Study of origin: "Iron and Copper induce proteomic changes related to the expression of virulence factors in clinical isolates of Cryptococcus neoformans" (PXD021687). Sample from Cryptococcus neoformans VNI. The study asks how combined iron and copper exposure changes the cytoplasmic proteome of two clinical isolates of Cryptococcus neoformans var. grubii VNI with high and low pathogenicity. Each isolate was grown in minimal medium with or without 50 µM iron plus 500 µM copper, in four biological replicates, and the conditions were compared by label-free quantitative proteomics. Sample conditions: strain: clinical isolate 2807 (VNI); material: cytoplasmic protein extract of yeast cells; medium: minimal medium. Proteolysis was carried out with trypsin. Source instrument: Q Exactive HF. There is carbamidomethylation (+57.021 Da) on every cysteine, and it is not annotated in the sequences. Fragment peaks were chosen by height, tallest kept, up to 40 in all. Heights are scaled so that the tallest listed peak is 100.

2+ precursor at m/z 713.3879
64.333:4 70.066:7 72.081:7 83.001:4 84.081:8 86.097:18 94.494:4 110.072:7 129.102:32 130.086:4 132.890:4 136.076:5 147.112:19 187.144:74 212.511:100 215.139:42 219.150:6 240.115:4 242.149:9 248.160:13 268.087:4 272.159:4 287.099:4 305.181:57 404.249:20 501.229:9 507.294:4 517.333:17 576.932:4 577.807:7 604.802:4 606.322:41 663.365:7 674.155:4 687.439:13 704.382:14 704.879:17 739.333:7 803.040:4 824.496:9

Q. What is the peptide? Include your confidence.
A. TLGNDTHGLLVGTK
ID confidence: very strong

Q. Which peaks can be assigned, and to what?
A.
m/z 72.081: immonium V
m/z 84.081: immonium K-NH3
m/z 86.097: immonium L/I
m/z 110.072: immonium H
m/z 129.102: y1-H2O
m/z 130.086: y1-NH3
m/z 147.112: y1
m/z 187.144: a2
m/z 215.139: b2
m/z 248.160: y2
m/z 272.159: b3
m/z 287.099: int. GND
m/z 305.181: y3
m/z 404.249: y4
m/z 501.229: b5
m/z 517.333: y5
m/z 577.807: y11++
m/z 606.322: y12++
m/z 687.439: y7
m/z 704.382: p-H2O++
m/z 704.879: p-NH3++
m/z 739.333: b7
m/z 824.496: y8

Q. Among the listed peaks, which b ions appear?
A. b2, b3, b5 and b7.

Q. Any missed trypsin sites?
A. None were missed.

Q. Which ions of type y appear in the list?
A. y1, y2, y3, y4, y5, y7, y8, y11 and y12.

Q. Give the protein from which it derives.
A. Probable electron transfer flavoprotein subunit alpha (CNAG_06806, J9VKA2), residues 51 to 64.